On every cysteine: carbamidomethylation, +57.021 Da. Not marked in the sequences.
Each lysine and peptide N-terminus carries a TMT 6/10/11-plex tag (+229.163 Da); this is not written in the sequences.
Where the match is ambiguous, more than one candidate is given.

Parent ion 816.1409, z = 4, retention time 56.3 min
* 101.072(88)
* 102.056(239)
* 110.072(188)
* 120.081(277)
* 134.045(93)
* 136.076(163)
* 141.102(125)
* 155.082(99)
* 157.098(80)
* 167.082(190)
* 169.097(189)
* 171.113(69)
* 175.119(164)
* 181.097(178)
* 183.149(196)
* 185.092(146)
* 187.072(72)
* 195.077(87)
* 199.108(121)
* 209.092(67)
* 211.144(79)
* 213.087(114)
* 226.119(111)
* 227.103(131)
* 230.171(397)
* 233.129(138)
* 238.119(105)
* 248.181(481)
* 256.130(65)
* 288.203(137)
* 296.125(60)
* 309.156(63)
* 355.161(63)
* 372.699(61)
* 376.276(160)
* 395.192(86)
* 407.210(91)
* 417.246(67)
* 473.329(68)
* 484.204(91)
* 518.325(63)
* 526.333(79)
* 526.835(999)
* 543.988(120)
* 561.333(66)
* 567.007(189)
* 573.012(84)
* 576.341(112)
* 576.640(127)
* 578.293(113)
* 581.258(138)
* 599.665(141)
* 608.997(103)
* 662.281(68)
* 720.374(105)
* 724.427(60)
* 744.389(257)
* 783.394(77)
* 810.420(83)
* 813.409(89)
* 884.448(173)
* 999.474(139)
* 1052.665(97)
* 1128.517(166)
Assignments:
m/z 102.056: imm. E
m/z 175.119: y1
m/z 230.171: tag ion
m/z 288.203: y2
m/z 372.699: y6++
m/z 407.210: y7-H3PO4++
m/z 417.246: y3
m/z 526.835: b5-H3PO4++
m/z 724.427: b9-H3PO4++
m/z 744.389: y6
m/z 813.409: y7-H3PO4
m/z 884.448: y8-H3PO4
m/z 999.474: y9-H3PO4
m/z 1052.665: b5-H3PO4
m/z 1128.517: y10-H3PO4
Call: ERPKT(+79.97)PPSNLS(+79.97)PIEDAS(+79.97)PTEELR (90%)
Chemical formula: C125[13C]8H222N33[15N]2O53P3
Calculated monoisotopic mass: 3260.5174 Da
From protein: Protein piccolo (Pclo, Q9QYX7)
Protein's organism: Mus musculus
Order not shown by the fragments: E1-S17, P18-E20

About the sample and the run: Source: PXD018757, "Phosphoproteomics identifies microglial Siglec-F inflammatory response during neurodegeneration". Source species: Mus musculus. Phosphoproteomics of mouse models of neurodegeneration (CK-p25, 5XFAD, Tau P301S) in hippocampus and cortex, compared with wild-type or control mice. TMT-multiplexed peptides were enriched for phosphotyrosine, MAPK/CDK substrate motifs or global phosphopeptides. The sample: method: TMT labelled, phosphopeptide enrichment, LC-MS/MS. Protease used: trypsin. Acquired with HCD fragmentation.